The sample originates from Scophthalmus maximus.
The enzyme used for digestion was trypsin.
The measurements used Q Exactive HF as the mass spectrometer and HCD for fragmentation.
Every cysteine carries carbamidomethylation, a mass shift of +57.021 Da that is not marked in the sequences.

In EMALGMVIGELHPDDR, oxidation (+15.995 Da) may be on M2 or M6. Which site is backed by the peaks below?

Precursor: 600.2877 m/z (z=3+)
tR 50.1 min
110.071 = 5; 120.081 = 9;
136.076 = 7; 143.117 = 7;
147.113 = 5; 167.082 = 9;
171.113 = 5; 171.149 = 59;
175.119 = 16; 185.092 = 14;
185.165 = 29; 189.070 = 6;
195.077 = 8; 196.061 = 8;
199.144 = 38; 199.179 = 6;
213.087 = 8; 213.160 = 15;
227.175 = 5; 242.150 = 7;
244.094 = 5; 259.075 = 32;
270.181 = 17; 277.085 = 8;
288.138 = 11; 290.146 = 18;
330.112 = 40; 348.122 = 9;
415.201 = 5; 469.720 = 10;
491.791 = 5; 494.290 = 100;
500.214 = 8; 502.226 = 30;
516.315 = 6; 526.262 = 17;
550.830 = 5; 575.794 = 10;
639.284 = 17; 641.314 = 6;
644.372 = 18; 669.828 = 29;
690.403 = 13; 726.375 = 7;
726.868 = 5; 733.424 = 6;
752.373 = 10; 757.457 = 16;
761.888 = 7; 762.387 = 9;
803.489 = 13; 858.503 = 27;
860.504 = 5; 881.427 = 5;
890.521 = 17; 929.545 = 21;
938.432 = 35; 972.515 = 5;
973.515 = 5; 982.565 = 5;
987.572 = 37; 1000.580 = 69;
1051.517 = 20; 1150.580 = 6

M2, not M6, is consistent with b2 at 277.085, b3 at 348.122 and y12^2 at 669.828. Site = M2; peptide = EM(+15.99)ALGMVIGELHPDDR.

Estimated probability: 0.99
Labelled peaks:
110.071: immonium H
175.119: y1
213.087: b2-CH4SO
242.150: int(ALG)
259.075: b2-H2O
270.181: int(VIG)
277.085: b2
288.138: int(GMV)
290.146: y2
330.112: b3-H2O
348.122: b3
469.720: y8^2
500.214: b5-H2O
502.226: y4
526.262: y9^2
575.794: y10^2
639.284: y5
641.314: y11^2
669.828: y12^2
726.375: y13^2
752.373: y6
761.888: y14^2
762.387: y14^2 13C
938.432: y8
1051.517: y9
1150.580: y10
Apparently also in the isolation window: VLPSITTEVLK [z=2] - y1 147.113, b2 213.160, y6 690.403, y7 803.489, y8 890.521, y9 987.572